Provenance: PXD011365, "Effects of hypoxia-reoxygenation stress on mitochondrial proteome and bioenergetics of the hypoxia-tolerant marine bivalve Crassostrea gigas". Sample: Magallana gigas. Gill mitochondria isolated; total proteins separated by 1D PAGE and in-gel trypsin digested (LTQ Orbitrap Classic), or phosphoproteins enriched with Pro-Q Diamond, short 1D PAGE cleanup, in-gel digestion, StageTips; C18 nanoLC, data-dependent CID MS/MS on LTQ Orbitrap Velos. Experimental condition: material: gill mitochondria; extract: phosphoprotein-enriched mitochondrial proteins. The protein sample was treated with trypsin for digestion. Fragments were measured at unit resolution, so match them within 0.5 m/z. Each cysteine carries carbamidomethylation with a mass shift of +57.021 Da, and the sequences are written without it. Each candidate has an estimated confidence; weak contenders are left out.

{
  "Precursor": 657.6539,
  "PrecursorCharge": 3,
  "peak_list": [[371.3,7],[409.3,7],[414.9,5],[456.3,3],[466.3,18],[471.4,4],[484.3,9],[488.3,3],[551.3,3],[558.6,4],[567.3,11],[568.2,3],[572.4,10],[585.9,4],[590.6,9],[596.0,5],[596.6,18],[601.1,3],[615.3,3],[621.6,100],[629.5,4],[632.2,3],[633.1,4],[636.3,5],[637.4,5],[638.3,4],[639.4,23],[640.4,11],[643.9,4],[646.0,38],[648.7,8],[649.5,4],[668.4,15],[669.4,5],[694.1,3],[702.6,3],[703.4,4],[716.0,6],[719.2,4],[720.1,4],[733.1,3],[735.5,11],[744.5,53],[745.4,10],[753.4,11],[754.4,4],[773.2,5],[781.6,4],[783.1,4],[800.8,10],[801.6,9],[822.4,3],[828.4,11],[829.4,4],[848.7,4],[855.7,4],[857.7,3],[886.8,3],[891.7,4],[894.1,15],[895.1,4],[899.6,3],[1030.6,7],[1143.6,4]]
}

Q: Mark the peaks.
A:
371.3  b(3)
409.3  y(3)
466.3  y(4)
471.4  y(8)^2
484.3  b(4)
567.3  y(5)
568.2  y(5) 13C
572.4  b(10)^2
596.6  y(15)^3
639.4  b(6)-NH3
640.4  b(6)-NH3 13C
668.4  y(6)
669.4  y(6) 13C
716.0  y(12)^2
735.5  y(13)-H2O^2
744.5  y(13)^2
753.4  b(13)^2
800.8  y(14)^2
828.4  y(7)
829.4  y(7) 13C
894.1  y(15)^2
1030.6  b(9)
1143.6  b(10)

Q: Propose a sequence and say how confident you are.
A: ALWLGDKDMLCTTGFSR, 0.99

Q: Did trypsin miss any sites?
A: 1; cleavage was missed after K7.

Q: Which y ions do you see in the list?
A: y3, y4, y5, y6, y7, y8, y12, y13, y14 and y15.